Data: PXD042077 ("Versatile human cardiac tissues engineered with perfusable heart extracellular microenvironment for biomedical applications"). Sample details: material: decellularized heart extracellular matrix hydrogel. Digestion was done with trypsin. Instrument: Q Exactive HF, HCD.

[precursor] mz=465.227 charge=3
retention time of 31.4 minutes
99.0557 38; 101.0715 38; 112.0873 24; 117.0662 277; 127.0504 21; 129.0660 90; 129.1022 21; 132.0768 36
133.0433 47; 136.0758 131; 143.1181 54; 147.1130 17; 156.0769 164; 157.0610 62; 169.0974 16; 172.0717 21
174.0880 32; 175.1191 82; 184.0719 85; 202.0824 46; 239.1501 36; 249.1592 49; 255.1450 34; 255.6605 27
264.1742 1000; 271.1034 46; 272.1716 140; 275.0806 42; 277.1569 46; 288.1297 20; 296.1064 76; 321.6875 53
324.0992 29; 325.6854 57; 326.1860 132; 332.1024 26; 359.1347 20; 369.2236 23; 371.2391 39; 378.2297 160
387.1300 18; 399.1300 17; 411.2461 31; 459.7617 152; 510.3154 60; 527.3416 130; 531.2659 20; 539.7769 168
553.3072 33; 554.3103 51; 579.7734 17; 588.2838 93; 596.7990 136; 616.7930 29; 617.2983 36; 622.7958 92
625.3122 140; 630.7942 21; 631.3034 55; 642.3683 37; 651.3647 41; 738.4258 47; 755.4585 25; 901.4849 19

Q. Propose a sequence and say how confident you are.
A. (+57.02)-SGNC(+57.02)YLDVRPR
ID confidence: strong, 90%

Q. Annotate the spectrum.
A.
264.1742  y4++
117.0662  a1
539.7769  y8++
378.2297  y6++
459.7617  y7++
625.3122  y10++
272.1716  y2
596.7990  y9++
136.0758  Y immonium
527.3416  y4
588.2838  y9-NH3++
184.0719  b2-H2O
175.1191  y1
296.1064  internal C(+57.02)Y-CO
510.3154  y4-NH3
321.6875  y5++
249.1592  internal YL-CO
133.0433  C(cam) immonium
738.4258  y6-NH3
202.0824  b2
277.1569  internal YL
275.0806  internal NC(+57.02)
642.3683  y5
617.2983  y10-NH3++ isotope
255.1450  y2-NH3
174.0880  a2
411.2461  y3-NH3
616.7930  y10-NH3++
324.0992  internal C(+57.02)Y
255.6605  y4-NH3++
332.1024  internal GNC(+57.02)
755.4585  y6
112.0873  R-NH3 immonium
369.2236  y6-H2O++
172.0717  internal GN
288.1297  a3
531.2659  y8-NH3++
901.4849  y7-NH3

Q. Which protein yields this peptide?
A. Fibrillin-1 (FBN1, Q9TV36), residues 1531 to 1541; number of other genes with the same peptide: 8.

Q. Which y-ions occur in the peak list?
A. y1, y2, y4, y5, y6, y7, y8, y9 and y10.

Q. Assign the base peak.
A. Ion: y4++. m/z: 264.1742. Corresponds to the last 4 residues (VRPR), charge 2+.

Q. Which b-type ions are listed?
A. b2.